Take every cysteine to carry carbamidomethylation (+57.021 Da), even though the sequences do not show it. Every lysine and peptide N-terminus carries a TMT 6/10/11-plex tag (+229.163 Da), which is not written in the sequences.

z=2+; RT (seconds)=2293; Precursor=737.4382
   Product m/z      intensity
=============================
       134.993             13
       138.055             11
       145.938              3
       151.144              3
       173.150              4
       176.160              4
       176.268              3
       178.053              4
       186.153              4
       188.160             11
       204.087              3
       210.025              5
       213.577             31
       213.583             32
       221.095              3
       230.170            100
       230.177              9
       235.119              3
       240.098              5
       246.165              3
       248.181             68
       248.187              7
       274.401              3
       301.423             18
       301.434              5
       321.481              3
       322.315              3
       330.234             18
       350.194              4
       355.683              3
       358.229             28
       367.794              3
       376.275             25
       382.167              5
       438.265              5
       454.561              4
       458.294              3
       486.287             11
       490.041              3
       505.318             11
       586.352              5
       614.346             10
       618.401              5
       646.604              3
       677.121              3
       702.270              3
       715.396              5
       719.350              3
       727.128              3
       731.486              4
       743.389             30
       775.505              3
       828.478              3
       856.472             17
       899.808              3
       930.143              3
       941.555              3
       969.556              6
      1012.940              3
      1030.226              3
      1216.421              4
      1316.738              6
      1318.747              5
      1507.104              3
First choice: QQQELLEK [99%]
Modified residues: only the fixed ones | Formula: C59[13C]8H114N14[15N]2O20 | Monoisotopic mass: 1472.8604 Da | Error: +1.0 ppm | Matched intensity: 47% | Bonds covered: 7 of 7 | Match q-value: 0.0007 | From protein: Histone deacetylase 9 (Hdac9, Q99N13) | Residues the ladder does not order: none
Peak assignments: 376.275 y1 | 505.318 y2 | 618.401 y3 | 731.486 y4 | 358.229 b1 | 486.287 b2 | 614.346 b3 | 743.389 b4 | 856.472 b5 | 969.556 b6 | 330.234 a1 | 458.294 a2 | 586.352 a3 | 715.396 a4 | 828.478 a5 | 941.555 a6 | 230.170 tag ion

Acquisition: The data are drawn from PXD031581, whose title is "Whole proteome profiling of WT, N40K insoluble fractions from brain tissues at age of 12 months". Sample source (organism): Mus musculus. The sample: run type: fraction series; material: hippocampus; time: 12 months of age; extract: RIPA-insoluble fraction (8 M urea, 2% SDS); tmt mix: wild type and N40K transgenic; fraction: 34. Proteins were cut into peptides with trypsin. Tandem mass spectra were obtained on Q Exactive HF by means of HCD fragmentation.